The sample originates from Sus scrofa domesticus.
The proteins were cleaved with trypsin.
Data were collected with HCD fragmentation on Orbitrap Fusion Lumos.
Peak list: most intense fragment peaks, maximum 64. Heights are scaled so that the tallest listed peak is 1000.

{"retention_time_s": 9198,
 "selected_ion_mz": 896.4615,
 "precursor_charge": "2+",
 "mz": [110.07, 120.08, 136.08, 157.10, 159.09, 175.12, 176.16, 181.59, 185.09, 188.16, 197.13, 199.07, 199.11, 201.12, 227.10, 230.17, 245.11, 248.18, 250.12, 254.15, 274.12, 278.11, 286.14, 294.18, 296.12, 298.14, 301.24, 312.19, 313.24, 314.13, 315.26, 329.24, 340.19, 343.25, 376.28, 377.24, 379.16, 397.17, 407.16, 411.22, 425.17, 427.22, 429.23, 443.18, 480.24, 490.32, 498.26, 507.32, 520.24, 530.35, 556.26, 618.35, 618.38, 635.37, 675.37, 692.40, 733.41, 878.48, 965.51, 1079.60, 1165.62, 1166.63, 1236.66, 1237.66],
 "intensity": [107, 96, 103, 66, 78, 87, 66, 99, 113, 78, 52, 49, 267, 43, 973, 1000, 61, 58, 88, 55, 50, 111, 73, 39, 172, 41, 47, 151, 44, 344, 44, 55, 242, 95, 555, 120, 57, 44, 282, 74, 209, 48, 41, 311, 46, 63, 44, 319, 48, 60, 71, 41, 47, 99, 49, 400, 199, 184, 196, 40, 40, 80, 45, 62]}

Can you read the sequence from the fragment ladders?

Neutral mass 1790.908 Da (precursor m/z 896.4615, 2+).

From a start of water plus a proton (19.018), the y ions read from the C-terminal end:
y1 376.28: +357.26 = K(+229.16)
y2 507.32: +131.04 = M
y3 635.37: +128.05 = Q
y4 692.40: +57.03 = G
y5 878.48: +186.08 = W
y6 965.51: +87.03 = S
y8 1165.62: +200.11 = a gap, perhaps L/I + S, or T + V
y9 1236.66: +71.04 = A
Last y ion to whole peptide (MH+): 555.26 = unidentified residues

b ions in order from the N-terminus, measured from a proton (1.007):
b(n) 314.13: +313.12 = unidentified residues
b(n) 443.18: +129.05 = E
b(n) 556.26: +113.08 = L/I

Result: <313.12>ELA<200.11>SWGQMK(+229.16), incomplete where a mass is shown. Any L could be I.

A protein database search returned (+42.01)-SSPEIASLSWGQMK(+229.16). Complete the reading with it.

- (+42.01)-SSP: calculated 313.127, observed 313.12
- SL: calculated 200.116, observed 200.11
The whole peptide comes to 1790.908 Da, against 1790.908 measured.

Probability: 0.99
Fragment annotation:
| m/z | ion |
|---|---|
| 376.28 | y1 |
| 507.32 | y2 |
| 635.37 | y3 |
| 692.40 | y4 |
| 878.48 | y5 |
| 965.51 | y6 |
| 1165.62 | y8 |
| 1236.66 | y9 |
| 675.37 | y10(2+) |
| 314.13 | b3 |
| 443.18 | b4 |
| 556.26 | b5 |
| 618.35 | y3-NH3 |
| 199.07 | b2-H2O |
| 296.12 | b3-H2O |
| 425.17 | b4-H2O |
| 286.14 | a3 |
| 340.19 | internal PEI |
| 411.22 | internal PEIA |
| 427.22 | internal SPEI |
| 498.26 | internal PEIAS |
| 159.09 | imm W |
| 230.17 | tag ion |
| 1237.66 | y9 isotope |